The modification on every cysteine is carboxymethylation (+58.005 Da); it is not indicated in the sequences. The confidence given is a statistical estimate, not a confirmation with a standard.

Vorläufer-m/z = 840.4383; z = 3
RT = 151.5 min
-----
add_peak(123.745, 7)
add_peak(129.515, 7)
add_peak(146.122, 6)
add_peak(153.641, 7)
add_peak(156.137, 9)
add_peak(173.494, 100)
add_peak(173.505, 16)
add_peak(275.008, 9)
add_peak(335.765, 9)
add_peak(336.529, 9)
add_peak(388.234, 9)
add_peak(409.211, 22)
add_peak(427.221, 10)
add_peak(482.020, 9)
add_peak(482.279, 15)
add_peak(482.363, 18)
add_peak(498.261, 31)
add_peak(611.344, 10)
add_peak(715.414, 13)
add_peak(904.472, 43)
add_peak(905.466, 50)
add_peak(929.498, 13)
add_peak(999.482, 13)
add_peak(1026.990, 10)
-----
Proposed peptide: [Formyl]-TPSLALTPPQAEQEVDVLDVNVR (very weak); TPS[Formyl]LALTPPQAEQEVDVLDVNVR (very weak)
The doubt is over which residue is modified.
Fragment annotation under the best match:
-----
add_peak(123.745, 7) unknown
add_peak(129.515, 7) unknown
add_peak(146.122, 6) unknown
add_peak(153.641, 7) unknown
add_peak(156.137, 9) unknown
add_peak(173.494, 100) unknown
add_peak(173.505, 16) unknown
add_peak(275.008, 9) unknown
add_peak(335.765, 9) unknown
add_peak(336.529, 9) unknown
add_peak(388.234, 9) y3
add_peak(409.211, 22) b4-H2O
add_peak(427.221, 10) b4
add_peak(482.020, 9) unknown
add_peak(482.279, 15) unknown
add_peak(482.363, 18) unknown
add_peak(498.261, 31) b5
add_peak(611.344, 10) b6
add_peak(715.414, 13) y6
add_peak(904.472, 43) y16++
add_peak(905.466, 50) unknown
add_peak(929.498, 13) y8
add_peak(999.482, 13) unknown
add_peak(1026.990, 10) unknown
-----

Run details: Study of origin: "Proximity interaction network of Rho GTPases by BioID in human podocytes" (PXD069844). The sample material stems from Homo sapiens. Proteolytic enzyme: trypsin. Note that the instrument was Orbitrap Fusion.